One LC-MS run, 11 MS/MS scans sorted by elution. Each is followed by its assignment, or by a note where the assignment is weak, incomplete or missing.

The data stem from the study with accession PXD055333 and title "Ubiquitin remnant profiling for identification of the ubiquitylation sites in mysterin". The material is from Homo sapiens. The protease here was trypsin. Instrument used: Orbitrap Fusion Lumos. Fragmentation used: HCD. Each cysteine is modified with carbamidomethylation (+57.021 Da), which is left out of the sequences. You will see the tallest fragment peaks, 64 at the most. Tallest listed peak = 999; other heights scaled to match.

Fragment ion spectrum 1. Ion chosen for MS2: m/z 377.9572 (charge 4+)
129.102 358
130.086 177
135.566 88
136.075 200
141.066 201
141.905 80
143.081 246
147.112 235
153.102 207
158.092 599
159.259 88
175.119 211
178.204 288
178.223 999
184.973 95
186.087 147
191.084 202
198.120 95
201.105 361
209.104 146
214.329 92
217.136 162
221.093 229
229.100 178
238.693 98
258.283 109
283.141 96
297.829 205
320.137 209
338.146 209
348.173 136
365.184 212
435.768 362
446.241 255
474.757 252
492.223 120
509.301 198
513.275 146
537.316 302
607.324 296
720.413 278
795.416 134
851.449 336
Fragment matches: 175.12 (y1) | 435.77 (y6(2+)) | 509.30 (y7(2+)) | 209.10 (b2) | 338.15 (b3) | 492.22 (b5) | 158.09 (y1-NH3) | 320.14 (b3-H2O)
Assignment: HAEPGFSLK[+114.0429]RPR
Posterior probability: 0.90
Modified residues: a diglycine remnant of ubiquitin on K9
Matched intensity: 21%
Bonds covered: 5 of 11
Source protein: Membrane-associated tyrosine- and threonine-specific cdc2-inhibitory kinase (PKMYT1, Q99640)
Species: Homo sapiens
Measured neutral mass: 1507.800 Da

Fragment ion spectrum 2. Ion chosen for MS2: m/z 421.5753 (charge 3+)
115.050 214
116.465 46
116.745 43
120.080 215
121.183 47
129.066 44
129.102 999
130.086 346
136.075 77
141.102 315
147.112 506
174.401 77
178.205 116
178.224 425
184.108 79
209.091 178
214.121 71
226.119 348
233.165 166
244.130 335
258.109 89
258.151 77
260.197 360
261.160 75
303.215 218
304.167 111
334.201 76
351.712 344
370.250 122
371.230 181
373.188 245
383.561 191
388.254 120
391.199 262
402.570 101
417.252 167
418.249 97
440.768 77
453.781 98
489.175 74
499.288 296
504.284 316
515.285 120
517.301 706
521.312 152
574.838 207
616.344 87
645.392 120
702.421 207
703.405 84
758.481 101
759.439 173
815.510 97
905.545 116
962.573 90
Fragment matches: 147.11 (y1) | 260.20 (y2) | 388.25 (y3) | 517.30 (y4) | 759.44 (y5) | 244.13 (b2) | 391.20 (b3) | 504.28 (b4) | 129.10 (y1-H2O) | 130.09 (y1-NH3) | 371.23 (y3-NH3) | 499.29 (y4-H2O) | 226.12 (b2-H2O) | 373.19 (b3-H2O) | 233.17 (FL-CO internal) | 258.11 (EQ internal) | 261.16 (FL internal) | 120.08 (F immonium)
Assignment: DKFLK[+114.0429]EQIK
Posterior probability: 0.99
Modified residues: a diglycine remnant of ubiquitin on K5
Matched intensity: 54%
Bonds covered: 7 of 8
Source protein: Lupus La protein (SSB, P05455)
Species: Homo sapiens
Measured neutral mass: 1261.704 Da

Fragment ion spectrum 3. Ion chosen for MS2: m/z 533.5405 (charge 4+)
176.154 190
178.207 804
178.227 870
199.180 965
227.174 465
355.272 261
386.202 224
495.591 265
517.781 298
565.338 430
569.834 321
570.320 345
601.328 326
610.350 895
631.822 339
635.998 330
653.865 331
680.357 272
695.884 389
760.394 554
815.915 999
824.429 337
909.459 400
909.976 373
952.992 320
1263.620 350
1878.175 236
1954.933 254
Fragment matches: 565.34 (y5) | 680.36 (y6) | 631.82 (y10(2+)) | 760.39 (y12(2+)) | 824.43 (y13(2+)) | 909.46 (y15(2+)) | 952.99 (y16(2+)) | 227.17 (b2) | 815.92 (y13-NH3(2+)) | 199.18 (a2) | 386.20 (QEK internal)
Assignment: LLSGLQEKPDQK[+114.0429]DGIFTK
Posterior probability: 0.85
Modified residues: a diglycine remnant of ubiquitin on K12
Matched intensity: 44%
Bonds covered: 7 of 17
Source protein: Symplekin (SYMPK, Q92797)
Species: Homo sapiens
Measured neutral mass: 2130.133 Da

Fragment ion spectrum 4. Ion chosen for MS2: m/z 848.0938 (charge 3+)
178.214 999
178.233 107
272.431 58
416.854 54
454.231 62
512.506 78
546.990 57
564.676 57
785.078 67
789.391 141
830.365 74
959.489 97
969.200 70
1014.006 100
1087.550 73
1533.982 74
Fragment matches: 789.39 (y9) | 959.49 (y11) | 1087.55 (y12)
Assignment: TSSQLVTMHDLK[+114.0429]QGLGPSGTSGAR
Posterior probability: 0.60
Measured neutral mass: 2541.260 Da

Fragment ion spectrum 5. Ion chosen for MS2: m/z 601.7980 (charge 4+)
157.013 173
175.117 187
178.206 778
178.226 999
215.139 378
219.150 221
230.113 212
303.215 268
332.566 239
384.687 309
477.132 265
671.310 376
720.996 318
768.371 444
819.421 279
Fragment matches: 175.12 (y1) | 671.31 (y5) | 768.37 (y6) | 384.69 (y6(2+)) | 230.11 (b2)
Assignment: TQK[+114.0429]TPPGLQHEYAAPADYFR
Posterior probability: 0.60
Measured neutral mass: 2403.163 Da

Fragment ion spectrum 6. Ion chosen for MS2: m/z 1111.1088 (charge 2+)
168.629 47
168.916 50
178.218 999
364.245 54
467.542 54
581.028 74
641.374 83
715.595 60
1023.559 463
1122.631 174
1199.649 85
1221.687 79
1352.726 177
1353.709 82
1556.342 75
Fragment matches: 641.37 (y6) | 1023.56 (y10) | 1122.63 (y11) | 1221.69 (y12) | 1352.73 (b12)
Assignment: VTQQGLK[+114.0429]MVVPGLDGAQIPR
Posterior probability: 0.90
Modified residues: a diglycine remnant of ubiquitin on K7
Matched intensity: 38%
Bonds covered: 5 of 19
Source protein: Fatty acid synthase (FASN, P49327)
Species: Homo sapiens
Measured neutral mass: 2220.203 Da

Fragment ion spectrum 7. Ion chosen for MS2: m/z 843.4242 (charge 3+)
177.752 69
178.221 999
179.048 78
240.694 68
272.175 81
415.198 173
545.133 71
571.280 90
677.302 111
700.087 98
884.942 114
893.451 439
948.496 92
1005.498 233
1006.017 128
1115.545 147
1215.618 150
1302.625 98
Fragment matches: 677.30 (y5) | 1215.62 (y10) | 893.45 (y15(2+)) | 415.20 (b3) | 884.94 (y15-NH3(2+)) | 272.18 (a2)
Assignment: IWDISQPGSK[+114.0429]SPISQLDCLNR
Posterior probability: 0.90
Modified residues: a diglycine remnant of ubiquitin on K10
Matched intensity: 33%
Bonds covered: 4 of 20
Source protein: Transducin-like enhancer protein 3 (TLE3, Q04726)
Species: Homo sapiens
Measured neutral mass: 2527.251 Da

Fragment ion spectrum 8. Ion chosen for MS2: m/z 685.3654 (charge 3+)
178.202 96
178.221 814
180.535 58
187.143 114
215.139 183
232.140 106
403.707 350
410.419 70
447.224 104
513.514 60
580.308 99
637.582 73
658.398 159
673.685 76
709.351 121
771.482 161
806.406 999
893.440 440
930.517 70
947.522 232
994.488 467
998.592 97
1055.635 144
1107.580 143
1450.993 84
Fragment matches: 580.31 (y4) | 709.35 (y5) | 806.41 (y6) | 403.71 (y6(2+)) | 893.44 (y7) | 447.22 (y7(2+)) | 994.49 (y8) | 1107.58 (y9) | 215.14 (b2) | 947.52 (b7) | 187.14 (a2)
Assignment: ITLK[+114.0429]ETFLTSPEELYR
Posterior probability: 0.90
Modified residues: a diglycine remnant of ubiquitin on K4
Matched intensity: 61%
Bonds covered: 7 of 15
Source protein: Activator of 90 kDa heat shock protein ATPase homolog 1 (AHSA1, O95433)
Species: Homo sapiens
Measured neutral mass: 2053.074 Da

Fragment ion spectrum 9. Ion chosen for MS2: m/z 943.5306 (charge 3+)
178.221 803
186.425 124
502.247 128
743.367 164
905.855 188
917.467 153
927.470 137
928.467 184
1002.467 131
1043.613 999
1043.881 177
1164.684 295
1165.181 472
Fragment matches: 1043.61 (y19(2+)) | 1164.68 (y20(2+)) | 743.37 (b6) | 1165.18 (y20(2+) isotope)
Assignment: GDTNIK[+114.0429]PILQVINIRPITTGNSPPR
Posterior probability: 0.60
Measured neutral mass: 2827.570 Da

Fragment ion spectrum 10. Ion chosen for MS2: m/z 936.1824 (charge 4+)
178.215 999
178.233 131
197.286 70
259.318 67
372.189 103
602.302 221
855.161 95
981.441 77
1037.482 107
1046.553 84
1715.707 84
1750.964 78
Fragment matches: 602.30 (y6) | 1037.48 (y10) | 372.19 (b4)
Assignment: VSGQPQSVTASSDK[+114.0429]AFEDWLNDDLGSYQGAQGNR
Posterior probability: 0.60
Measured neutral mass: 3740.700 Da

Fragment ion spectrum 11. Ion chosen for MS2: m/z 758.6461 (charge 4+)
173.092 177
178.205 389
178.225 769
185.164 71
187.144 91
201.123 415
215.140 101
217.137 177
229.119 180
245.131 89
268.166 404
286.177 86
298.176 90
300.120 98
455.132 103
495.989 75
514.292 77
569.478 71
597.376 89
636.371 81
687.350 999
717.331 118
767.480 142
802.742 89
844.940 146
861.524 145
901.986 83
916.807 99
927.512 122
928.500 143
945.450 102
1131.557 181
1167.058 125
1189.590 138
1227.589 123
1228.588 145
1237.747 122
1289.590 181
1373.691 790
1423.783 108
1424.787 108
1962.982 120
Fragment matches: 597.38 (y5) | 767.48 (y7) | 927.51 (y8) | 1373.69 (y12) | 687.35 (y12(2+)) | 844.94 (y15(2+)) | 173.09 (b2) | 286.18 (b3) | 514.29 (b5) | 268.17 (b3-H2O) | 298.18 (LPS internal) | 300.12 (PSD internal)
Assignment: ATILDLSCNK[+114.0429]LTTLPSDFCGLTHLVK
Posterior probability: 0.90
Modified residues: a diglycine remnant of ubiquitin on K10
Matched intensity: 40%
Bonds covered: 8 of 25
Source protein: Leucine-rich repeat-containing protein 59 (LRRC59, Q96AG4)
Species: Homo sapiens
Measured neutral mass: 3030.555 Da